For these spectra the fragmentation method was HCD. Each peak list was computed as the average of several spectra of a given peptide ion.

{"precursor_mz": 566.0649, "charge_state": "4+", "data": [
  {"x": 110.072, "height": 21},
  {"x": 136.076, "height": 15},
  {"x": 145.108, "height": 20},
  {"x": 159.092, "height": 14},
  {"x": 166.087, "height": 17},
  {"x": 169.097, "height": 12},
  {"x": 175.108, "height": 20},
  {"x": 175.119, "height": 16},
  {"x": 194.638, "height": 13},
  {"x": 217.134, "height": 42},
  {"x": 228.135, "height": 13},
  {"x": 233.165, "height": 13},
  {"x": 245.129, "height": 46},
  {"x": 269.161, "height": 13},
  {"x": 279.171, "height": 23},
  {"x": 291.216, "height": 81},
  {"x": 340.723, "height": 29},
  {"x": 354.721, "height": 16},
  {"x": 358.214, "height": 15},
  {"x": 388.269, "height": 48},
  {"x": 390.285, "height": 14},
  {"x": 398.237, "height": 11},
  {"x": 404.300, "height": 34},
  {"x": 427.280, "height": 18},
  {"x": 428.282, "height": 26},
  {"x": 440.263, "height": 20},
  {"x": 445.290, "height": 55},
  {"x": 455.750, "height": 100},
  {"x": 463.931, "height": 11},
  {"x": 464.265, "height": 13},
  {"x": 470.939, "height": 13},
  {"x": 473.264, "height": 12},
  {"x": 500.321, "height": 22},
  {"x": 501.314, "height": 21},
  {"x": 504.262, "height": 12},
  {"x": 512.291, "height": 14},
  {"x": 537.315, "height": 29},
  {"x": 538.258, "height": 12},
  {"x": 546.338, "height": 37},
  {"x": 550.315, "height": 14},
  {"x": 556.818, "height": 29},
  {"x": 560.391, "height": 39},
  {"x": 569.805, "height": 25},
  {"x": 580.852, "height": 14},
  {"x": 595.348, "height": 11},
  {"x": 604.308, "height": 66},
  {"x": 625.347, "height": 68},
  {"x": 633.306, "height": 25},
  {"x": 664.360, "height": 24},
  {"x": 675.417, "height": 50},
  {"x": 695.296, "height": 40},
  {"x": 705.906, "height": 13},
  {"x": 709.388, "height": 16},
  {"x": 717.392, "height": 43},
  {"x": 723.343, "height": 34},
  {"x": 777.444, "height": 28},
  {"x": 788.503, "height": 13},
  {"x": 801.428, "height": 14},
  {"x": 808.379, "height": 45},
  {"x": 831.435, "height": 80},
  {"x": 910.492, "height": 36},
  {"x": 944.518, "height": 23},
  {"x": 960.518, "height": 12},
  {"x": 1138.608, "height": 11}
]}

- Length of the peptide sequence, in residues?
  Its length is 18 residues.

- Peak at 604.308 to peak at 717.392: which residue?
  Spacing 113.084 -> leucine or isoleucine (L/I), residue mass 113.084.

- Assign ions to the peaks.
  y1 (291.22); b6 (831.44); b4 (604.31); y3 (445.29); y2 (388.27); b5 (717.39); y4 (546.34); b7 (944.52); tag ion (145.11); y3-18 (427.28); int. LPF (358.21); y2(2+) (194.64); y8 (960.52)

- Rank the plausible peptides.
  (itraq4)-TQTEINLPFITANQTGPK(itraq4)
Confidence: confident, 99%
Other candidates: none

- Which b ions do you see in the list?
  b4, b5, b6 and b7.